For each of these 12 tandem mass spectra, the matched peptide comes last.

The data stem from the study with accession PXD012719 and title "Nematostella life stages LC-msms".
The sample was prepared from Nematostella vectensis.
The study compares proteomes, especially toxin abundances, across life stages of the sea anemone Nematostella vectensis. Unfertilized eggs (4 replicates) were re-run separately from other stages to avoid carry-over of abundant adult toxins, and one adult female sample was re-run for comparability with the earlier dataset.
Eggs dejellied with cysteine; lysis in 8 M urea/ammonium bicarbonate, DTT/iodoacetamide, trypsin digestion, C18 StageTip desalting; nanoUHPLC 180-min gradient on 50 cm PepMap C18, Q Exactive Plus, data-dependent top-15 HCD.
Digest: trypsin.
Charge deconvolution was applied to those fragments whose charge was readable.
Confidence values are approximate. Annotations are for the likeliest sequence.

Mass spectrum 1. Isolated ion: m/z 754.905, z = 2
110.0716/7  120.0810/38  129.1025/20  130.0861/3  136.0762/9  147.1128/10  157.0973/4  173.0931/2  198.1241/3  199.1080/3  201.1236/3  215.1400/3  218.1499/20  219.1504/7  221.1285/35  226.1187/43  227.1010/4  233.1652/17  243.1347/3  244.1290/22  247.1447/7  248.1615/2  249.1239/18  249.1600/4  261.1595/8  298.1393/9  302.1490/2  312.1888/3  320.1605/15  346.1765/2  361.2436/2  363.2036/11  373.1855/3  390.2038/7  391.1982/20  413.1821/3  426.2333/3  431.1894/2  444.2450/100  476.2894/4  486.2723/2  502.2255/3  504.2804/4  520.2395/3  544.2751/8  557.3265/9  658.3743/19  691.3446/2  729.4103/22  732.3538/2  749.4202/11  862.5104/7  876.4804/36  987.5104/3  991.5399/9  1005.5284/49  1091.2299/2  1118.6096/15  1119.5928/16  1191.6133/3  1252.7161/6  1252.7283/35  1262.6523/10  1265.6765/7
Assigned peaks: 147.1128 is y1 +K | 218.1499 is y2 +A | 444.2450 is y4 +PE | 557.3265 is y5 +L | 658.3743 is y6 +T | 729.4103 is y7 +A | 876.4804 is y8 +F | 1005.5284 is y9 +E | 1118.6096 is y10 +I | 1265.6765 is y11 +F | 244.1290 is b3 +GSV | 391.1982 is b4 +F | 504.2804 is b5 +I | 129.1025 is y1-H2O | 130.0861 is y1-NH3 | 201.1236 is y2-NH3 | 426.2333 is y4-H2O | 987.5104 is y9-H2O | 226.1187 is b3-H2O | 373.1855 is b4-H2O | 486.2723 is b5-H2O | 363.2036 is a4 | 476.2894 is a5 | 173.0931 is int(AT) | 199.1080 is int(PE-CO) | 215.1400 is int(TL) | 219.1504 is int(VF-CO) | 227.1010 is int(PE) | 233.1652 is int(FI-CO) | 243.1347 is int(IE) | 247.1447 is int(VF) | 261.1595 is int(FI) | 298.1393 is int(PEA) | 302.1490 is int(FAT-H2O) | 312.1888 is int(TLP) | 320.1605 is int(FAT) | 390.2038 is int(FIE) | 120.0810 is immonium F
Best candidate: GSVFIEFATLPEAK (0.99)
Calculated mass: 1507.7922 Da; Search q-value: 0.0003; Species: Nematostella vectensis; Precursor neutral mass: 1507.795 Da

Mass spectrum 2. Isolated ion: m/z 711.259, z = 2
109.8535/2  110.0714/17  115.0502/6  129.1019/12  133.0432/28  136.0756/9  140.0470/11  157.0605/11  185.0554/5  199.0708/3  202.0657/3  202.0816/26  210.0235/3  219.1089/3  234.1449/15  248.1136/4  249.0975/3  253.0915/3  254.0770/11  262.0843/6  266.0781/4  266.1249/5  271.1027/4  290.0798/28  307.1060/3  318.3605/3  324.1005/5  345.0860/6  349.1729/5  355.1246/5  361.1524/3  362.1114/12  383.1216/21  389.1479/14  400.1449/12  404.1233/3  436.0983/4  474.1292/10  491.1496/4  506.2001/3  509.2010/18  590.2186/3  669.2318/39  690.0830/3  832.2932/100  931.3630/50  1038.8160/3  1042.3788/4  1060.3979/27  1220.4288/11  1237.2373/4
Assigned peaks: 234.1449 is y2 +SK | 349.1729 is y3 +D | 509.2010 is y4 +C(cam) | 669.2318 is y5 +C(cam) | 832.2932 is y6 +Y | 931.3630 is y7 +V | 1060.3979 is y8 +E | 1220.4288 is y9 +C(cam) | 202.0816 is b2 +SN | 362.1114 is b3 +C(cam) | 491.1496 is b4 +E | 590.2186 is b5 +V | 129.1019 is y1-H2O | 1042.3788 is y8-H2O | 185.0554 is b2-NH3 | 345.0860 is b3-NH3 | 474.1292 is b4-NH3 | 262.0843 is int(C(cam)E-CO) | 290.0798 is int(C(cam)E) | 324.1005 is int(YC(cam)) | 389.1479 is int(C(cam)EV) | 404.1233 is int(NC(cam)E) | 133.0432 is immonium C(cam) | 136.0756 is immonium Y
Best candidate: SNC(cam)EVYC(cam)C(cam)DSK (0.99)
Calculated mass: 1420.5057 Da; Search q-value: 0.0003; Species: Nematostella vectensis; Precursor neutral mass: 1420.503 Da

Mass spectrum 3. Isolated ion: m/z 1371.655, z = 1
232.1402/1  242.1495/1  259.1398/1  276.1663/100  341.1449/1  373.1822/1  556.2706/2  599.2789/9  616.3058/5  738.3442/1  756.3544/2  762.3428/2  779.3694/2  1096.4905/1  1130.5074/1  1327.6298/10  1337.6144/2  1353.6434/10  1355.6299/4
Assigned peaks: 276.1663 is y2 +TR | 616.3058 is y6 | 779.3694 is y7 +Y | 1130.5074 is y10 +YST | 242.1495 is b2 +LQ | 756.3544 is b6 | 1096.4905 is b10 | 373.1822 is y3-H2O | 599.2789 is y6-NH3 | 762.3428 is y7-NH3 | 738.3442 is b6-H2O | 1353.6434 is prec-H2O | 341.1449 is int(PAGD)
Best candidate: LQYSTYPAGDTR (0.90)
Calculated mass: 1370.6466 Da; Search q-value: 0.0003; Species: Nematostella vectensis; Precursor neutral mass: 1370.648 Da

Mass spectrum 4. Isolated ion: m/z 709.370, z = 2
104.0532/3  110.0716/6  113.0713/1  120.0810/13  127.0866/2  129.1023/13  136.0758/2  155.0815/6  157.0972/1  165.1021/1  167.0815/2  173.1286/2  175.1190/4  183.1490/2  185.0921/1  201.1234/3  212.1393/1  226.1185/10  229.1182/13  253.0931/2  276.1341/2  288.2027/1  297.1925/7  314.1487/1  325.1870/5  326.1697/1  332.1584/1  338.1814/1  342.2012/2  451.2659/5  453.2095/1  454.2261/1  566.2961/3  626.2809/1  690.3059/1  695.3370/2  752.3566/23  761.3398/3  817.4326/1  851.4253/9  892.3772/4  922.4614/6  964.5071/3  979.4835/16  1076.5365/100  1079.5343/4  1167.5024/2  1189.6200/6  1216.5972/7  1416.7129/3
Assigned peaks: 175.1190 is y1 +R | 288.2027 is y2 +I | 451.2659 is y3 +Y | 566.2961 is y4 +D | 695.3370 is y5 +E | 752.3566 is y6 +G | 851.4253 is y7 +V | 922.4614 is y8 +A | 979.4835 is y9 +G | 1076.5365 is y10 +P | 1189.6200 is y11 +I | 229.1182 is b2 +ID | 342.2012 is b3 +I | 201.1234 is a2 | 127.0866 is int(PG-CO) | 129.1023 is int(VG-CO) | 155.0815 is int(PG) | 157.0972 is int(VG) | 226.1185 is int(PGA) | 325.1870 is int(PGAV) | 326.1697 is int(DIP) | 136.0758 is immonium Y
Best candidate: IDIPGAVGEDYIR (0.99)
Calculated mass: 1416.7249 Da; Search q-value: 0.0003; Species: Nematostella vectensis; Precursor neutral mass: 1416.725 Da

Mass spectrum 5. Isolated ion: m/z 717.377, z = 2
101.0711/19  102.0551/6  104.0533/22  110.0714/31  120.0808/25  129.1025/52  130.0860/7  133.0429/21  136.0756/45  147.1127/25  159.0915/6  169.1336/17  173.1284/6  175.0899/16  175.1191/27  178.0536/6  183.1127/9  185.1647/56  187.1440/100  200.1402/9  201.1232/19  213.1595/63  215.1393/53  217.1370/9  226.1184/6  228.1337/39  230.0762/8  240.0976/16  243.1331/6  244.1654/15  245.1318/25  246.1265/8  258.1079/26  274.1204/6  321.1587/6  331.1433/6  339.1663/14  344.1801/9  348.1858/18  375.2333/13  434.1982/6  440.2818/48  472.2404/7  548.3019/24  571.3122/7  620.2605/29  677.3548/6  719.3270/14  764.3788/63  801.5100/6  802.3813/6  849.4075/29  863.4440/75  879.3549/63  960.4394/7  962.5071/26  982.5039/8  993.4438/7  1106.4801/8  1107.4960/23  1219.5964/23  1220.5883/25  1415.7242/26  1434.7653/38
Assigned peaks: 147.1127 is y1 +K | 348.1858 is y3 +SN | 548.3019 is y5 +SL | 677.3548 is y6 +E | 764.3788 is y7 +S | 863.4440 is y8 +V | 962.5071 is y9 +V | 1219.5964 is y11 +EQ | 215.1393 is b2 +TL | 344.1801 is b3 +E | 472.2404 is b4 +Q | 571.3122 is b5 +V | 129.1025 is y1-H2O | 130.0860 is y1-NH3 | 187.1440 is a2 | 101.0711 is immonium Q | 102.0551 is immonium E
Best candidate: TLEQVVSESLSNK (0.99)
Calculated mass: 1432.7409 Da; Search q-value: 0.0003; Precursor neutral mass: 1432.739 Da

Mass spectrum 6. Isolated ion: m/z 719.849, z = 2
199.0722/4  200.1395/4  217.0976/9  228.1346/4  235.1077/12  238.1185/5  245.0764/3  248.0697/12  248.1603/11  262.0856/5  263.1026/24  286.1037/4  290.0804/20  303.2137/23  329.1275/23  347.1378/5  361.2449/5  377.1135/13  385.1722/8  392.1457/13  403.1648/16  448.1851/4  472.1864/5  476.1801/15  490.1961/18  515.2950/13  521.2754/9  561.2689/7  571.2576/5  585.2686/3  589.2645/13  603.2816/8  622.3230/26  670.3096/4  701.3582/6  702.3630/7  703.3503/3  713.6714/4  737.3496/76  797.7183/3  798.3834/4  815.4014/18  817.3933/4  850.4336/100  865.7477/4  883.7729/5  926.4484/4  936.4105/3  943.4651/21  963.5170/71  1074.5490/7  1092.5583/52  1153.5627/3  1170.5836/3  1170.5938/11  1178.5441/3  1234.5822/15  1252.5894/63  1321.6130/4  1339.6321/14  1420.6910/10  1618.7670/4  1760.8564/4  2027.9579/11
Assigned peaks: 248.1603 is y2 +TK | 361.2449 is y3 +L | 521.2754 is y4 +C(cam) | 622.3230 is y5 +T | 737.3496 is y6 +D | 850.4336 is y7 +L | 963.5170 is y8 +L | 1092.5583 is y9 +E | 1252.5894 is y10 +C(cam) | 1339.6321 is y11 +S | 670.3096 is y11++ | 347.1378 is b3 +VSC(cam) | 476.1801 is b4 +E | 589.2645 is b5 +L | 1074.5490 is y9-H2O | 1234.5822 is y10-H2O | 1321.6130 is y11-H2O | 329.1275 is b3-H2O | 571.2576 is b5-H2O | 448.1851 is a4 | 561.2689 is a5 | 248.0697 is int(SC(cam)) | 262.0856 is int(TC(cam)) | 290.0804 is int(C(cam)E) | 377.1135 is int(SC(cam)E) | 403.1648 is int(C(cam)EL) | 490.1961 is int(SC(cam)EL)
Best candidate: VSC(cam)ELLDTC(cam)LTK (0.99)
Calculated mass: 1437.6844 Da; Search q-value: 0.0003; Species: Nematostella vectensis; Precursor neutral mass: 1437.683 Da

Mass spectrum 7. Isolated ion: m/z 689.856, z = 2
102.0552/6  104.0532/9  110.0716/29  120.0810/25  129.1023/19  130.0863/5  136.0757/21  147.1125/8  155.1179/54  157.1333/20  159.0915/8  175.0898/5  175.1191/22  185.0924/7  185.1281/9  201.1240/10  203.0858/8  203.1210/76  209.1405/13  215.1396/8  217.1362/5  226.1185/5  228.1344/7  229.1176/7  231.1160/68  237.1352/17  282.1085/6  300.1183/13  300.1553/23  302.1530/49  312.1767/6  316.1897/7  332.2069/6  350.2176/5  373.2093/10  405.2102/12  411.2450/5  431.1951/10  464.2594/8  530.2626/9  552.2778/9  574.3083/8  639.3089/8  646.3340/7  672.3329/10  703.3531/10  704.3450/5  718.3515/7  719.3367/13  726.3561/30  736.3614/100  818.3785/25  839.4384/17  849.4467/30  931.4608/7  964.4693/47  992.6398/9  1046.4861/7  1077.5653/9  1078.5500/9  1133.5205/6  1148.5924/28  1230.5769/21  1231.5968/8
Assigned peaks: 147.1125 is y1 +K | 405.2102 is y4 +GNS | 552.2778 is y5 +F | 639.3089 is y6 +S | 736.3614 is y7 +P | 849.4467 is y8 +L | 964.4693 is y9 +D | 1077.5653 is y10 +I | 1148.5924 is y11 +A | 231.1160 is b2 +VM | 302.1530 is b3 +A | 530.2626 is b5 +ID | 129.1023 is y1-H2O | 130.0863 is y1-NH3 | 718.3515 is y7-H2O | 719.3367 is y7-NH3 | 203.1210 is a2 | 157.1333 is int(AI-CO) | 175.0898 is int(MA-CO) | 185.0924 is int(PS) | 185.1281 is int(AI) | 201.1240 is int(ID-CO) | 203.0858 is int(MA) | 229.1176 is int(ID) | 300.1553 is int(AID) | 431.1951 is int(MAID) | 104.0532 is immonium M | 120.0810 is immonium F
Best candidate: VMAIDLPSFGNSK (0.99)
Calculated mass: 1377.6962 Da; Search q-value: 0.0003; Species: Nematostella vectensis; Precursor neutral mass: 1377.697 Da

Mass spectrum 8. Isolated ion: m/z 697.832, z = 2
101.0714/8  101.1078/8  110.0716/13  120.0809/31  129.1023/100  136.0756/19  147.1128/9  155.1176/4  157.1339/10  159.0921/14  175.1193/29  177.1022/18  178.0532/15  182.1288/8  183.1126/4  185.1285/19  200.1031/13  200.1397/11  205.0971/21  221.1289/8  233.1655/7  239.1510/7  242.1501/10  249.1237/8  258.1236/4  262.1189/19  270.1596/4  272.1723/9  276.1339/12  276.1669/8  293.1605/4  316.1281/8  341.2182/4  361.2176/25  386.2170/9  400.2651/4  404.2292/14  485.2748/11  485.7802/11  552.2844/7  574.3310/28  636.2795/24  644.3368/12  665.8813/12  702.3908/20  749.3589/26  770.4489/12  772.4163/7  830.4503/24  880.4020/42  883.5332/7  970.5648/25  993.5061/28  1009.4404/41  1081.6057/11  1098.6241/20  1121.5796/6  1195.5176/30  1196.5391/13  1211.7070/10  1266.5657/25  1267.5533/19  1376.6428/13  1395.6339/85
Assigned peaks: 175.1193 is y1 +R | 361.2176 is y3 +VS | 636.2795 is y5 +C(cam)D | 749.3589 is y6 +I | 880.4020 is y7 +M | 1009.4404 is y8 +E | 1195.5176 is y9 +W | 1266.5657 is y10 +A | 200.1397 is b2 +KA | 386.2170 is b3 +W | 182.1288 is b2-H2O | 183.1126 is b2-NH3 | 101.1078 is a1 | 159.0921 is immonium W
Best candidate: KAWEMIC(cam)DVSR (0.99)
Calculated mass: 1393.6482 Da; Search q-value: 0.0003; Species: Nematostella vectensis; Precursor neutral mass: 1393.649 Da

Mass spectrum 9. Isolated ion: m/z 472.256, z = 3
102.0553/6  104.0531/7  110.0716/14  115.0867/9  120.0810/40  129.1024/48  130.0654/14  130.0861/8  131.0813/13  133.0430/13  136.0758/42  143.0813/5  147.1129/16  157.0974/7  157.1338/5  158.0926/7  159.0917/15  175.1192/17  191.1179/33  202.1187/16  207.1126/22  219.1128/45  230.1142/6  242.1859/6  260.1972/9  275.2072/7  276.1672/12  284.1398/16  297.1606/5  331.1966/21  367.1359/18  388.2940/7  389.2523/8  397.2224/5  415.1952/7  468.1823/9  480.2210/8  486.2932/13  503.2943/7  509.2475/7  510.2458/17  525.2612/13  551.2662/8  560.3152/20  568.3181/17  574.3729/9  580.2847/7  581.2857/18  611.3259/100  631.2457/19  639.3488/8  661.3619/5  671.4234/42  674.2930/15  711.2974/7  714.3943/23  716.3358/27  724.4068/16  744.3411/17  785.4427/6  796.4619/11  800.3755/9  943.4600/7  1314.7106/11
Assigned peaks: 147.1129 is y1 +K | 275.2072 is y2 +K | 388.2940 is y3 +L | 574.3729 is y4 +W | 671.4234 is y5 +P | 468.1823 is b4 | 631.2457 is b5 +Y | 744.3411 is b6 +I | 129.1024 is y1-H2O | 130.0861 is y1-NH3 | 716.3358 is a6 | 367.1359 is int(DNH) | 397.2224 is int(IPW) | 110.0716 is immonium H | 136.0758 is immonium Y | 159.0917 is immonium W
Best candidate: TDNHYIPWLKK (0.99)
Calculated mass: 1413.7405 Da; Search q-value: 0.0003; Species: Nematostella vectensis; Precursor neutral mass: 1413.746 Da

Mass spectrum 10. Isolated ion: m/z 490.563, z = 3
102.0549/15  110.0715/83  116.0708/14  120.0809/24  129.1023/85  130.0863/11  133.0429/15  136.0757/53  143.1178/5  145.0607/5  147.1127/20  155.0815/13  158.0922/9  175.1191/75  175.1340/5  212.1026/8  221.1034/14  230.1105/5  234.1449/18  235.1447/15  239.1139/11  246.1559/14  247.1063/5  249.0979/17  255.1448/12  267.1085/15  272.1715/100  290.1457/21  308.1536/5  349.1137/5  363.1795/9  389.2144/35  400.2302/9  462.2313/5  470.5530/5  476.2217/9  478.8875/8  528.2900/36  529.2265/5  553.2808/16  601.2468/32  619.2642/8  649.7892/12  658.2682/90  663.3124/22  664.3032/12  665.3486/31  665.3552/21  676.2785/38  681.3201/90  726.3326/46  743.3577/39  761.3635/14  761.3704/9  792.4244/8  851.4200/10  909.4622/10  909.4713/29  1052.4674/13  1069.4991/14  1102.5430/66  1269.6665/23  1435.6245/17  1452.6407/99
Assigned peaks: 175.1191 is y1 +R | 290.1457 is y2 +D | 389.2144 is y3 +V | 681.3201 is y5 +EY | 851.4200 is y7 +GI | 267.1085 is b2 +EH | 619.2642 is b5 +THN | 676.2785 is b6 +G | 158.0922 is y1-NH3 | 663.3124 is y5-H2O | 249.0979 is b2-H2O | 601.2468 is b5-H2O | 658.2682 is b6-H2O | 102.0549 is a1 | 239.1139 is a2 | 110.0715 is immonium H | 136.0757 is immonium Y
Best candidate: EHTHNGIEYVDR (0.99)
Calculated mass: 1468.6695 Da; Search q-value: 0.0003; Species: Nematostella vectensis; Precursor neutral mass: 1468.667 Da

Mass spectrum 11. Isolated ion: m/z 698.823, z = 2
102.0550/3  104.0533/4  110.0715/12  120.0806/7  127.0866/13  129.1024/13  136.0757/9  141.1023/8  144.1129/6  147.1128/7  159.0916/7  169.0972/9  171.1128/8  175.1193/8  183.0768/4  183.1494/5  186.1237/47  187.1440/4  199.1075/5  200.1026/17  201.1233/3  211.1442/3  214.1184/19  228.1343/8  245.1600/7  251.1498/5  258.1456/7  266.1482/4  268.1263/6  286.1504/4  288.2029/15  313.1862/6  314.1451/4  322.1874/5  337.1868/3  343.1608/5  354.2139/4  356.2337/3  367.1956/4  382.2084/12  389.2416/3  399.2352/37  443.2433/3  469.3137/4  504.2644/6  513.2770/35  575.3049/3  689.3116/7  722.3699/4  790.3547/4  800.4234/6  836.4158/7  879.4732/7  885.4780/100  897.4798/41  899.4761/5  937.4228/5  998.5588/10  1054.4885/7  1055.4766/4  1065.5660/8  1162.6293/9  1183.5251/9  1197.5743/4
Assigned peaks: 147.1128 is y1 +K | 389.2416 is y3 +IE | 504.2644 is y4 +D | 575.3049 is y5 +A | 722.3699 is y6 +F | 836.4158 is y7 +N | 1054.4885 is y9 +SM | 1183.5251 is y10 +E | 214.1184 is b2 +NV | 343.1608 is b3 +E | 129.1024 is y1-H2O | 258.1456 is y2-H2O | 186.1237 is a2 | 102.0550 is immonium E | 104.0533 is immonium M | 120.0806 is immonium F
Best candidate: NVESMNFADIEK (0.99)
Calculated mass: 1395.6340 Da; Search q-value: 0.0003; Precursor neutral mass: 1395.631 Da

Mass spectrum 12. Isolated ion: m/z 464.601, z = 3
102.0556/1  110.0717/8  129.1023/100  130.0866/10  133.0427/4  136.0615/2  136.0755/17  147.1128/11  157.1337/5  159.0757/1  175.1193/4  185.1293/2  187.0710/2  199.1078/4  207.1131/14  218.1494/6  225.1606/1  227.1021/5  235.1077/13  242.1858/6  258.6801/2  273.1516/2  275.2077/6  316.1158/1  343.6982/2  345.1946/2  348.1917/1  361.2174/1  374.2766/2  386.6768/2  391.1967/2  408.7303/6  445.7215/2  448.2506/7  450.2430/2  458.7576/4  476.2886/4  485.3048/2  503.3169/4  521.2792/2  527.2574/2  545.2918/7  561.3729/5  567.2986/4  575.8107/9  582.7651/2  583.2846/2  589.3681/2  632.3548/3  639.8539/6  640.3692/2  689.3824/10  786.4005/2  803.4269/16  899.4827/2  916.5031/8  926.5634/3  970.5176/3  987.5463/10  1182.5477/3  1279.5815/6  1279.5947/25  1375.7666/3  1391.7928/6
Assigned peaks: 147.1128 is y1 +K | 275.2077 is y2 +K | 374.2766 is y3 +V | 503.3169 is y4 +E | 632.3548 is y5 +E | 689.3824 is y6 +G | 345.1946 is y6++ | 803.4269 is y7 +N | 916.5031 is y8 +L | 458.7576 is y8++ | 987.5463 is y9 +A | 575.8107 is y10++ +Y | 639.8539 is y11++ +K | 242.1858 is b2 +LK | 476.2886 is b4 +YA | 589.3681 is b5 +L | 129.1023 is y1-H2O | 130.0866 is y1-NH3 | 485.3048 is y4-H2O | 786.4005 is y7-NH3 | 899.4827 is y8-NH3 | 450.2430 is y8-NH3++ | 970.5176 is y9-NH3 | 567.2986 is y10-NH3++ | 225.1606 is b2-NH3 | 343.6982 is b6-NH3++ | 561.3729 is a5 | 1391.7928 is prec | 316.1158 is int(GEE) | 348.1917 is int(YAL) | 102.0556 is immonium E | 136.0755 is immonium Y
Best candidate: LKYALNGEEVKK (0.99)
Calculated mass: 1390.7820 Da; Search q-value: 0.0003; Species: Nematostella vectensis; Precursor neutral mass: 1390.781 Da